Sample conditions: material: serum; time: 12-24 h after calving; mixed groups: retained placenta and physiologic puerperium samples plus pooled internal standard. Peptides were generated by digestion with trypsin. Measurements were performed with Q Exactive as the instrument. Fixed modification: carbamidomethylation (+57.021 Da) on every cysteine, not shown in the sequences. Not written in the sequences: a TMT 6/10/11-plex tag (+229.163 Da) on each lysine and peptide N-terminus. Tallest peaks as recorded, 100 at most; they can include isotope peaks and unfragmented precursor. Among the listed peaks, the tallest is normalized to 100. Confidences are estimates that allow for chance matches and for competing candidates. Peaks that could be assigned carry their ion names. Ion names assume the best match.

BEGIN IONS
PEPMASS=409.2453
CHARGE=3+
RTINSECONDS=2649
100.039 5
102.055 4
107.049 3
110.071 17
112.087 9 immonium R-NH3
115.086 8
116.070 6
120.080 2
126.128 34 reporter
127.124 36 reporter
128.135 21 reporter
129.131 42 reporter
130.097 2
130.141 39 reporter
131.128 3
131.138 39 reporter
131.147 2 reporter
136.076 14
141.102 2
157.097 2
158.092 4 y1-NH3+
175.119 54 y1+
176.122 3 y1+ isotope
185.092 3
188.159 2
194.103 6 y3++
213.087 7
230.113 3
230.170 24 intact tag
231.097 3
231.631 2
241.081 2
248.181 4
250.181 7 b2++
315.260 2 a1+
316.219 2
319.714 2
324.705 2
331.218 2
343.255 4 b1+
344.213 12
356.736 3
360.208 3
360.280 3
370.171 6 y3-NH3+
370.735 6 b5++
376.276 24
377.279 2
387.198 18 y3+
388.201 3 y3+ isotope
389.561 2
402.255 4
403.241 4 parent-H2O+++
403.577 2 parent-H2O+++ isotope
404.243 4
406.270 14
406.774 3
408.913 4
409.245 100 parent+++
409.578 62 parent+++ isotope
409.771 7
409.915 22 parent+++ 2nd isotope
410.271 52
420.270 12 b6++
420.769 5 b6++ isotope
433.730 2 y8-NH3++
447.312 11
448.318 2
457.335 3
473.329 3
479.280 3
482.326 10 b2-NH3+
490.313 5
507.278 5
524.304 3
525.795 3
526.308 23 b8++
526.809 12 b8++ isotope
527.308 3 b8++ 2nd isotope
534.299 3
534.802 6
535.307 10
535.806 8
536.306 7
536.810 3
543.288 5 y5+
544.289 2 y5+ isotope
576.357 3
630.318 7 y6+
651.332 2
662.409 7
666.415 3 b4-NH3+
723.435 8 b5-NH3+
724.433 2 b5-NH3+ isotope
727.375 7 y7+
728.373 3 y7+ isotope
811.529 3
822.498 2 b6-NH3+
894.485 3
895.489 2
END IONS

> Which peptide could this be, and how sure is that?
IRPSGVPDR (confidence 0.99)

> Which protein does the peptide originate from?
Ig lamda chain variable region (A0A6B9SBP8), residues 56 to 64.

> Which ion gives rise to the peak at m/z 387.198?
m/z 387.198 corresponds to y3+, i.e. the last 3 residues (PDR), charge 1+.